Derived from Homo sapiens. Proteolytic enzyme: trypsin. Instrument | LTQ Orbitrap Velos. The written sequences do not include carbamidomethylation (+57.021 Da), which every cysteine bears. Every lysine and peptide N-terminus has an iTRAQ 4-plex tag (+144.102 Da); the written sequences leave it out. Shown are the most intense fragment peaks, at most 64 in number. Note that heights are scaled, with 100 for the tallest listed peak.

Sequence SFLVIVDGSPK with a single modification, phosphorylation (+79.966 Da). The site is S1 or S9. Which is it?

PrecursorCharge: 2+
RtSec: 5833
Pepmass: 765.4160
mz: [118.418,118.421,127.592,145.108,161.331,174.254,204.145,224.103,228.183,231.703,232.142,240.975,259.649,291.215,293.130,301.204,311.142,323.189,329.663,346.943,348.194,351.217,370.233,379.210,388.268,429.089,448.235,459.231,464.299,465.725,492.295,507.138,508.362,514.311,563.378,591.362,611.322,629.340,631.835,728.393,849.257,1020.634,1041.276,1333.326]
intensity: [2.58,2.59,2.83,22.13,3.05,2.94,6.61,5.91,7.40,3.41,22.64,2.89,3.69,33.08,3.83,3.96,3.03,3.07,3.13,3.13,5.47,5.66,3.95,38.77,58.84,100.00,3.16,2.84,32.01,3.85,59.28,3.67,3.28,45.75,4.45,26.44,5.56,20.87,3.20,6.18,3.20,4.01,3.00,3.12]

Placement on S9 fits b2 at 379.210, b3 at 492.295 and b4 at 591.362; placement on S1 does not. site: S9 | peptide: SFLVIVDGS[+79.9663]PK.

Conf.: 0.99
Fragment matches: 291.215 = y1 | 388.268 = y2 | 232.142 = b1 | 379.210 = b2 | 492.295 = b3 | 591.362 = b4 | 514.311 = y4-98 | 629.340 = y5-98 | 204.145 = a1 | 351.217 = a2 | 464.299 = a3 | 145.108 = whole tag